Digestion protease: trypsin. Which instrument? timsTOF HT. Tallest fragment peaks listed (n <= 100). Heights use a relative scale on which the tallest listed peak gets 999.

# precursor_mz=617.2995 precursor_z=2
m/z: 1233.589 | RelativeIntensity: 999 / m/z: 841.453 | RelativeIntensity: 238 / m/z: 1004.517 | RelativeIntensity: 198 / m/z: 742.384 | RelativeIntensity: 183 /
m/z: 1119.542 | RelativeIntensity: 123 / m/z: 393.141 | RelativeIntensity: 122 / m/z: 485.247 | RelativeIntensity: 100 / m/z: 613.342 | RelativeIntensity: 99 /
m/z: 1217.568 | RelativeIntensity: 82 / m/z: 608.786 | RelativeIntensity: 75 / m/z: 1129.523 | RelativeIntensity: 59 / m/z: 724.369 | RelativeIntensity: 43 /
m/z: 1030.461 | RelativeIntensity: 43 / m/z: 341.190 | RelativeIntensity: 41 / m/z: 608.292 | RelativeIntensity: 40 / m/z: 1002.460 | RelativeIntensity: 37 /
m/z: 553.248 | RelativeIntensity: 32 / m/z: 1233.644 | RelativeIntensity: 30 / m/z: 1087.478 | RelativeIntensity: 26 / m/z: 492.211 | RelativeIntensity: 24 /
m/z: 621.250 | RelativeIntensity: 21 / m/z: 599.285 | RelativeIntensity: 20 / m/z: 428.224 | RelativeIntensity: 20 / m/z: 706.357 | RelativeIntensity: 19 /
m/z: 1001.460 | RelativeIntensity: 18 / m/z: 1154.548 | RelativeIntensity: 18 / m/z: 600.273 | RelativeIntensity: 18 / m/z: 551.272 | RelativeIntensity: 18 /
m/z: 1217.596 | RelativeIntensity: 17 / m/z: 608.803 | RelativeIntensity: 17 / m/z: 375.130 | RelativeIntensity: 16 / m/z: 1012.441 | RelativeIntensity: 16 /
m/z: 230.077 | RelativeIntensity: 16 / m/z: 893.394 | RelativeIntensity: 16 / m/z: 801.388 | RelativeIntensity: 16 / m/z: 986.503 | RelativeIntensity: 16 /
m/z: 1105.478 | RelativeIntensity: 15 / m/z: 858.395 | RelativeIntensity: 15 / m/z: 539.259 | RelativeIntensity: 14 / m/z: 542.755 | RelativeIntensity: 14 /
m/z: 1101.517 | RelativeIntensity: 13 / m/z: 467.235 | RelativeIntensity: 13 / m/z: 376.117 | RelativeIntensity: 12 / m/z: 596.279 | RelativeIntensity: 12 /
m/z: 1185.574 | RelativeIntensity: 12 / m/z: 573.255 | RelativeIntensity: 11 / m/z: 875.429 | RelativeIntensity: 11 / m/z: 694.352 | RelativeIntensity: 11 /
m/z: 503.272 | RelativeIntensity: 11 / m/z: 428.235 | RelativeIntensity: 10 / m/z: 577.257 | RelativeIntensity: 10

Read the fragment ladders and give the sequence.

With m/z 617.2995 and charge 2+, the precursor has a neutral mass of 1232.584 Da.

y series, reading in from the C-terminus, initial value water plus a proton (19.018):
y ion 341.190: +322.172 = residues not identified by this step
y ion 428.224: +87.034 = S
y ion 485.247: +57.023 = G
y ion 613.342: +128.095 = K
y ion 742.384: +129.042 = E
y ion 841.453: +99.069 = V
y ion 1004.517: +163.064 = Y
y ion 1119.542: +115.025 = D
Gap from the last y ion to MH+: 114.05 = N

b series, reading in from the N-terminus, initial value a proton (1.007):
b2 230.077: +229.070 = a mass that would fit D + N
b3 393.141: +163.064 = Y
b4 492.211: +99.070 = V
b5 621.250: +129.039 = E
b ion 893.394: +272.144 = residues not identified by this step
b ion 1030.461: +137.067 = H
b ion 1087.478: +57.017 = G
Delta (MH+ - H2O - last b): 128.10 = K

Result: NDYVEKGSHGK, 1232.579 Da (calculated).

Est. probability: 99%
Ions assigned:
341.19 → y3+
428.22 → y4+
485.25 → y5+
613.34 → y6+
742.38 → y7+
841.45 → y8+
1004.52 → y9+
1119.54 → y10+
230.08 → b2+
393.14 → b3+
492.21 → b4+
621.25 → b5+
893.39 → b8+
1030.46 → b9+
1087.48 → b10+
467.24 → y5-H2O+
724.37 → y7-H2O+
986.50 → y9-H2O+
551.27 → y10-H2O++
375.13 → b3-H2O+
376.12 → b3-NH3+
1012.44 → b9-H2O+
1002.46 → a9+
608.29 → prec-H2O++
608.79 → prec-NH3++
1233.59 → prec+